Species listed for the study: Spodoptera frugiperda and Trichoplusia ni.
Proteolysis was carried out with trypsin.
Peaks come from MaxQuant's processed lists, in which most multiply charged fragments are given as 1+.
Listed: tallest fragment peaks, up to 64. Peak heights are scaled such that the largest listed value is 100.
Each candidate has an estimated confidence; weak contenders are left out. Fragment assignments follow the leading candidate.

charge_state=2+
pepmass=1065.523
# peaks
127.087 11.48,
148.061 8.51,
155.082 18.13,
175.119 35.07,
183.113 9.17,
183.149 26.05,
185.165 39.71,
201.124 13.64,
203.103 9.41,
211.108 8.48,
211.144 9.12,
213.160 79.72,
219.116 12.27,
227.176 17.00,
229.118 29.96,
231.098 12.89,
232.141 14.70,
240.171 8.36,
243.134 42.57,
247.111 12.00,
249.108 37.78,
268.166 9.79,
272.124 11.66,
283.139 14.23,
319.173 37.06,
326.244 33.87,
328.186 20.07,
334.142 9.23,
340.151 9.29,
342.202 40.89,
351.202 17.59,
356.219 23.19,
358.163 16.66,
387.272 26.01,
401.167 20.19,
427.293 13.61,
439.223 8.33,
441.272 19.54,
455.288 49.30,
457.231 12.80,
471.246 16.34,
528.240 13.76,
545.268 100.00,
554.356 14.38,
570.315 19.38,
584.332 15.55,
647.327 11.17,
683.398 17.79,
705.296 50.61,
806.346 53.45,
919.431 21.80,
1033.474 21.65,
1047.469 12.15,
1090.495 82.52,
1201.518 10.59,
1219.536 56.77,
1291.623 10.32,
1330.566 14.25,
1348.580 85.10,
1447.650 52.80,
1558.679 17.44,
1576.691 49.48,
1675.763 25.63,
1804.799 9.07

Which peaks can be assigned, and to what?
mz,ion
175.12,y1
232.14,y2
319.17,y3
545.27,y5
705.30,y6
806.35,y7
919.43,y8
1033.47,y9
1090.50,y10
1219.54,y11
1348.58,y12
1447.65,y13
1576.69,y14
1675.76,y15
1804.80,y16
213.16,b2
326.24,b3
455.29,b4
554.36,b5
683.40,b6
528.24,y5-NH3
1201.52,y11-H2O
1330.57,y12-H2O
1558.68,y14-H2O
185.17,a2
427.29,a4
201.12,internal EV-CO
211.11,internal EV-H2O
227.18,internal LL
229.12,internal EV
243.13,internal LE
328.19,internal VEV
340.15,internal EVE-H2O
342.20,internal LEV
356.22,internal LLE
358.16,internal EVE
457.23,internal EVEV
471.25,internal LEVE

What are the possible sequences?
VLLEVEVEEGNLTC[Carbamidomethyl]PESGR
Conf.: 0.99

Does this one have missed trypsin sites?
Count: 0.